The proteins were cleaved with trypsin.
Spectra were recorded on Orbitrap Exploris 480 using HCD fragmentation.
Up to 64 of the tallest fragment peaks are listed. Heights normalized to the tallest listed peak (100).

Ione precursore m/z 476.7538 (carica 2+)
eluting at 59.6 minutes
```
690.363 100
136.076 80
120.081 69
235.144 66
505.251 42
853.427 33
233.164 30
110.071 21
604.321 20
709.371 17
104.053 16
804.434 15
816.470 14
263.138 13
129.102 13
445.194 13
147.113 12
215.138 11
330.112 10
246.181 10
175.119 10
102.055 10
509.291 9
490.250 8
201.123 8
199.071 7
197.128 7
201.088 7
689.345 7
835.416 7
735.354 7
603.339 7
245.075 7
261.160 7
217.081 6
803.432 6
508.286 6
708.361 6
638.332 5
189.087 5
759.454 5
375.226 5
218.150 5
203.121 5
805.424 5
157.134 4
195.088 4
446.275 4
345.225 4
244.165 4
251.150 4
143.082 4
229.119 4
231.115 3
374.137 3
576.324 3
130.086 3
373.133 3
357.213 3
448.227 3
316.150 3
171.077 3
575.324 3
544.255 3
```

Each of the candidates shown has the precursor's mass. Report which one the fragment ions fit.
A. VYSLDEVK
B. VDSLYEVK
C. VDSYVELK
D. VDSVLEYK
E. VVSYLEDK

VYSLDEVK, listed as A. Number of matched b and y ions: 8 for A, 4 for B, 2 for C, 2 for D and 2 for E.

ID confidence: secure
Explained peaks: 147.11 [y1 +K], 246.18 [y2 +V], 375.23 [y3 +E], 490.25 [y4 +D], 603.34 [y5 +L], 690.36 [y6 +S], 853.43 [y7 +Y], 263.14 [b2 +VY], 129.10 [y1-H2O], 130.09 [y1-NH3], 357.21 [y3-H2O], 835.42 [y7-H2O], 235.14 [a2], 201.12 [internal-SL], 229.12 [internal-LD], 245.08 [internal-DE], 316.15 [internal-SLD], 445.19 [internal-SLDE], 102.06 [imm(E)], 136.08 [imm(Y)]
Probably co-isolated: ESMVGSWR, charge 2, m/z 476.22; its peaks: 175.12 [y1], 217.08 [b2], 448.23 [y3], 505.25 [y4], 604.32 [y5], 735.35 [y6]